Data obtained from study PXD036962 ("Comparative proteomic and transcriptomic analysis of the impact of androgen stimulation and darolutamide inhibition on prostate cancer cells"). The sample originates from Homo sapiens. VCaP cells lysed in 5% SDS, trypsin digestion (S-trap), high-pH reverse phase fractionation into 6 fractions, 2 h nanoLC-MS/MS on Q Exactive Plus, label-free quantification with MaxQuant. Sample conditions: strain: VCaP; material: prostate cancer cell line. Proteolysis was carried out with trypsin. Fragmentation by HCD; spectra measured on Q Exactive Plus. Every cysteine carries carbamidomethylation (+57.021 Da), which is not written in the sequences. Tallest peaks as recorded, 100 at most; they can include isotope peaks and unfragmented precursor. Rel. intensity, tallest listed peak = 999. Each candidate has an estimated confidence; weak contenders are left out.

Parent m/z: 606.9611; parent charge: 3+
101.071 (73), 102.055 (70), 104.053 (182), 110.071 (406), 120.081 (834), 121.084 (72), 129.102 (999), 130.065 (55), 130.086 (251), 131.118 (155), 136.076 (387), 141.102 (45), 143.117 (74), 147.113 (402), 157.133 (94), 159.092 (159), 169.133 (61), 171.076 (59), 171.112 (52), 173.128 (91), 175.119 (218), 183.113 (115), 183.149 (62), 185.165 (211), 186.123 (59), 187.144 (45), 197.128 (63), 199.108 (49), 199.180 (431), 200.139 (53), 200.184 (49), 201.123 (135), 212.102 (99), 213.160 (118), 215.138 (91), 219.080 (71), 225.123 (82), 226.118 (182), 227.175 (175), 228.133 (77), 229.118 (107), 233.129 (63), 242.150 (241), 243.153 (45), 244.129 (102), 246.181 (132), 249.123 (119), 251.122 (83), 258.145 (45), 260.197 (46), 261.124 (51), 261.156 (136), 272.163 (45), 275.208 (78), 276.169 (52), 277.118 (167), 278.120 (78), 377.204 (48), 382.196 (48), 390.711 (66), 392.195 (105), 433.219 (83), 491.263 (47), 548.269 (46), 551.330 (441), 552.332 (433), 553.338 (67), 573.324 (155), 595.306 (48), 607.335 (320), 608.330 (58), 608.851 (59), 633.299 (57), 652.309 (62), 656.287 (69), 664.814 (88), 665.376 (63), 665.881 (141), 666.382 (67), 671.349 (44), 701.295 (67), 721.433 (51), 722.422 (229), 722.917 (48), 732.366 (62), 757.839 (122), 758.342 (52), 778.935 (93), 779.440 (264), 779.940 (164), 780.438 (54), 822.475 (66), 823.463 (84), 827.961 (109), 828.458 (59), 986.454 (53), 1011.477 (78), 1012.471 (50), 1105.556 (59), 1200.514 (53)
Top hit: KDAGLWHGMFANVMNK
Assignment confidence: strong, 90%
Modifications: none; Precursor error: -5.0 ppm; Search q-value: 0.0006; Protein's organism: Homo sapiens; Neutral mass: 1817.861 Da; Order not shown by the fragments: K1-D2, A3-W6, M9-N12
Assigned peaks: 104.05 [imm M], 110.07 [imm H], 120.08 [imm F], 121.08 [imm F M+1], 129.10 [y(1)-H2O], 130.09 [y(1)-NH3], 147.11 [y(1)], 159.09 [imm W], 226.12 [b(2)-H2O], 242.15 [internal-AGL], 243.15 [internal-AGL M+1], 244.13 [b(2)], 261.16 [y(2)], 392.20 [y(3)], 433.22 [b(8) 2+], 491.26 [y(4)], 664.81 [b(12) 2+], 671.35 [b(6)], 1011.48 [y(9)], 1012.47 [y(9) M+1]